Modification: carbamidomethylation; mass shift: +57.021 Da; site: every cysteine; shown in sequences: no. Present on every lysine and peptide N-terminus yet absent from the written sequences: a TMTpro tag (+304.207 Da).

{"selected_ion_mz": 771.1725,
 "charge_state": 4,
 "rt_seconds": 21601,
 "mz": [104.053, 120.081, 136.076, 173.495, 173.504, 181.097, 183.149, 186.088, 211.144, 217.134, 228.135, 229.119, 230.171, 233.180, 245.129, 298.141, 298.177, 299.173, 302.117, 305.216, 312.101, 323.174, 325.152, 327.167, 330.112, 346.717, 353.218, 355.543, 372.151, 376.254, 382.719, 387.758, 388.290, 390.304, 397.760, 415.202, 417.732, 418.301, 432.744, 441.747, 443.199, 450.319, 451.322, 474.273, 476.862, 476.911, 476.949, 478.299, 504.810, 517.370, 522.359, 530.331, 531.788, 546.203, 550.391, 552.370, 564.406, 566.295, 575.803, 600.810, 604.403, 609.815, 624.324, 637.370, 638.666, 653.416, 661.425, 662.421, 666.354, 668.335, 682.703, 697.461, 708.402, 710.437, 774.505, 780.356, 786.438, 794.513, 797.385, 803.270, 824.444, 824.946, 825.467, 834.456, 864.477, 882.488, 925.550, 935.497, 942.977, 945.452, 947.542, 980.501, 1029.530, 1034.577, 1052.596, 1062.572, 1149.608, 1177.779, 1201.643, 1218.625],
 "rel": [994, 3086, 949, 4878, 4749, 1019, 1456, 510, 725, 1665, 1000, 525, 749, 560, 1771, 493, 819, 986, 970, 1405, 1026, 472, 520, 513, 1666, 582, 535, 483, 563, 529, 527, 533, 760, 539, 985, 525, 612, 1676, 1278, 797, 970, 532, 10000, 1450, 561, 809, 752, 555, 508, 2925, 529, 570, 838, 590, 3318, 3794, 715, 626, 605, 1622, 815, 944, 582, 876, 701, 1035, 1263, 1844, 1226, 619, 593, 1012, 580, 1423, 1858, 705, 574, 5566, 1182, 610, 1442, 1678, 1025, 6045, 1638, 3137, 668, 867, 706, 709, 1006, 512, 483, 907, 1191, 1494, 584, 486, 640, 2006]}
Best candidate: LVSDDLDSSLANLVGNLGIGNGTTK, high
Mods: only the fixed ones
Chemical formula: C120[13C]14H227N31[15N]4O46
Calculated mass: 3080.6851 Da
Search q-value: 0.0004
Organism: Mus musculus
Neutral mass: 3080.661 Da
Peaks accounted for: 451.322: y1, 834.456: b5, 552.370: y2, 517.370: b2, 1218.625: b9-H2O, 418.301: b1, 864.477: y6-NH3, 1062.572: b7, 710.437: y4, 305.216: tag ion, 432.744: y6-NH3^2, 653.416: y3, 947.542: b6, 228.135: GIG internal, 299.173: LAN internal, 1034.577: y8-NH3, 604.403: b3, 1149.608: b8, 346.717: y4-H2O^2, 390.304: a1

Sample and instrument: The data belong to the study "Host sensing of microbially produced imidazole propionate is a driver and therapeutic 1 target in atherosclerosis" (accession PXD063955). Sample source (organism): Mus musculus. Digestion was done with trypsin. Mass spectrometer Orbitrap Fusion, fragmentation HCD.